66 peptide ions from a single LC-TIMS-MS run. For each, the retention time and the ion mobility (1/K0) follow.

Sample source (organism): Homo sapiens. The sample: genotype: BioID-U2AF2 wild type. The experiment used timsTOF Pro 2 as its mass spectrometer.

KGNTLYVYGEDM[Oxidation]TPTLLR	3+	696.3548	67.3	0.938
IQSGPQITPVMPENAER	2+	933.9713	59.9	1.134
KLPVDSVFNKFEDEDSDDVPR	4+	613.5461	71.2	0.898
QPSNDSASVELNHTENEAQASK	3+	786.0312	38.2	1.003
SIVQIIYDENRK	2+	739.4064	61.0	1.054
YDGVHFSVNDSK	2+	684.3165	45.0	0.997
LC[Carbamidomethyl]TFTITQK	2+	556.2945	52.9	0.911
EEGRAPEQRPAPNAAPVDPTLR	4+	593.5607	43.2	0.973
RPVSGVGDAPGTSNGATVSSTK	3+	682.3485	33.4	0.891
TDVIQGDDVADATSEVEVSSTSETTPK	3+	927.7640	67.8	1.120
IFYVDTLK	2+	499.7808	64.2	0.878
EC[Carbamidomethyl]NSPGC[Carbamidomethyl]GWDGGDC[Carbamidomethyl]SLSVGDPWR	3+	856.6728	75.6	0.962
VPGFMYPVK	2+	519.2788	62.3	0.888
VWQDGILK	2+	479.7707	56.7	0.851
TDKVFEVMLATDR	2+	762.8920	66.6	1.046
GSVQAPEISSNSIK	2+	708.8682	50.0	1.016
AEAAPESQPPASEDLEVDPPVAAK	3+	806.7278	62.4	1.009
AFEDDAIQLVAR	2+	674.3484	72.9	1.004
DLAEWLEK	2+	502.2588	74.3	0.877
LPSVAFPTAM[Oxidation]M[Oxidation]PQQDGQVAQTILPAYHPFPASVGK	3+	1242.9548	88.5	1.173
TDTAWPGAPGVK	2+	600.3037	39.7	0.992
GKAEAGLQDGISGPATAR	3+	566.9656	40.4	0.872
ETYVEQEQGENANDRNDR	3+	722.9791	27.9	0.898
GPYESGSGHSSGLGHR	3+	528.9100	35.8	0.866
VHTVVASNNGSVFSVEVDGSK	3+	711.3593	59.3	0.931
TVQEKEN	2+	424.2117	9.1	0.773
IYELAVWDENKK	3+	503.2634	60.9	0.851
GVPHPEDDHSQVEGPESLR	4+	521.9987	42.3	0.834
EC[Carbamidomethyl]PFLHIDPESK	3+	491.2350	58.7	0.838
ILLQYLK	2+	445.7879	64.6	0.838
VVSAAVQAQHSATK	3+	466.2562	29.6	0.849
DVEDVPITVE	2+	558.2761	73.0	0.867
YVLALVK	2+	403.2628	60.1	0.795
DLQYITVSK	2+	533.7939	56.5	0.898
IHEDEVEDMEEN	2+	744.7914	44.2	1.006
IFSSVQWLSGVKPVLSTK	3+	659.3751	83.2	0.965
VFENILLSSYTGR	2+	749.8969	80.2	1.054
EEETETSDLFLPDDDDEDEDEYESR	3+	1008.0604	75.0	1.048
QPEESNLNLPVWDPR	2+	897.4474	75.9	1.084
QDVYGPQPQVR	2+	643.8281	40.2	0.952
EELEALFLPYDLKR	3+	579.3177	85.8	0.908
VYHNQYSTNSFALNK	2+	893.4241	45.5	1.131
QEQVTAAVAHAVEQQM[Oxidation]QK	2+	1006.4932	55.0	1.290
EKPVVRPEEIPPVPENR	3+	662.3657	49.4	0.897
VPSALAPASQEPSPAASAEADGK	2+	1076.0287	54.1	1.217
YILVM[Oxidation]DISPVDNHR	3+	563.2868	62.9	0.824
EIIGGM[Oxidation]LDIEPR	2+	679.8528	67.4	0.986
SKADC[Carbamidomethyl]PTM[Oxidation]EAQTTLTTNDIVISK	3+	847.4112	59.4	0.991
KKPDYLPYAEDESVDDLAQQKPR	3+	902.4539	57.5	1.092
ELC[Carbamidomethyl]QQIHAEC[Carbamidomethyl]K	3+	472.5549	31.0	0.817
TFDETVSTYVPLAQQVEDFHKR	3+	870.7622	78.4	1.013
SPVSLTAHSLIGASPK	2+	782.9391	58.1	1.121
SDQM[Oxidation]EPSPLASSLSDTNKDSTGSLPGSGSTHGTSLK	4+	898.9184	58.3	1.117
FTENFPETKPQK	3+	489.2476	40.4	0.813
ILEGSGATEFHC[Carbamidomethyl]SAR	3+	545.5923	41.4	0.898
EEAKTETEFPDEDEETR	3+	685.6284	40.4	0.919
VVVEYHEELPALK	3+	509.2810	60.6	0.904
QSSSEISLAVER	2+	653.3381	51.5	0.971
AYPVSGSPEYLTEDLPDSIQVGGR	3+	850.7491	84.2	0.975
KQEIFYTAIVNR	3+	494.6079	58.4	0.820
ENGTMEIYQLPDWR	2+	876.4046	81.3	1.080
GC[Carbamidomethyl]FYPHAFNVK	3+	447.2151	53.4	0.851
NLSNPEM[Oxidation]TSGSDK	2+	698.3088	31.7	0.970
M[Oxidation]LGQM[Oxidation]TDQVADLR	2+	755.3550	50.2	1.034
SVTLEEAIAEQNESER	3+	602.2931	60.2	0.909
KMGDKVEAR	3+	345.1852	29.8	0.725